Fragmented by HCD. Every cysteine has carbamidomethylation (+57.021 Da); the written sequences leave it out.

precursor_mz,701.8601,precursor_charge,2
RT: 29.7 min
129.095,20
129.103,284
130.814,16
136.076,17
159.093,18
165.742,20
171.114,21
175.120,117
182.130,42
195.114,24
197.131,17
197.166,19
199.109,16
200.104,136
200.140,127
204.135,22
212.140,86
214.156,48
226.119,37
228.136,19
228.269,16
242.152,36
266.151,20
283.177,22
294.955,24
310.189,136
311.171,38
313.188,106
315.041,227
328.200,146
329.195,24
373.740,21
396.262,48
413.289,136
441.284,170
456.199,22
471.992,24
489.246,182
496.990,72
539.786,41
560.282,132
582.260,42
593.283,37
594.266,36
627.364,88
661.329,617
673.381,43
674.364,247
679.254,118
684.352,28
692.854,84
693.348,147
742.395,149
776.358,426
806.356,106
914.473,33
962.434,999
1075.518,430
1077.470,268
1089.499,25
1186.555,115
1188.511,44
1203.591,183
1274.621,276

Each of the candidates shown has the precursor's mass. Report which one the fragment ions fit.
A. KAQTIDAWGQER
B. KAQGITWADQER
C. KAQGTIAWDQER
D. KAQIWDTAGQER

D, peptide KAQIWDTAGQER.

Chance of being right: 0.99
Peak assignments: imm W at 159.093 | y1 at 175.120 | b2-H2O at 182.130 | int. AQ at 200.104 | b2 at 200.140 | int. QI-CO at 214.156 | int. QI at 242.152 | b3-H2O at 310.189 | b3-NH3 at 311.171 | int. AQI at 313.188 | b3 at 328.200 | a4 at 413.289 | b4 at 441.284 | y4 at 489.246 | y5 at 560.282 | y10-H2O^2 at 593.283 | b5 at 627.364 | y6 at 661.329 | p-H2O^2 at 692.854 | p-NH3^2 at 693.348 | b6 at 742.395 | y7 at 776.358 | b8 at 914.473 | y8 at 962.434 | y9 at 1075.518 | y10-NH3 at 1186.555 | y10 at 1203.591 | y11 at 1274.621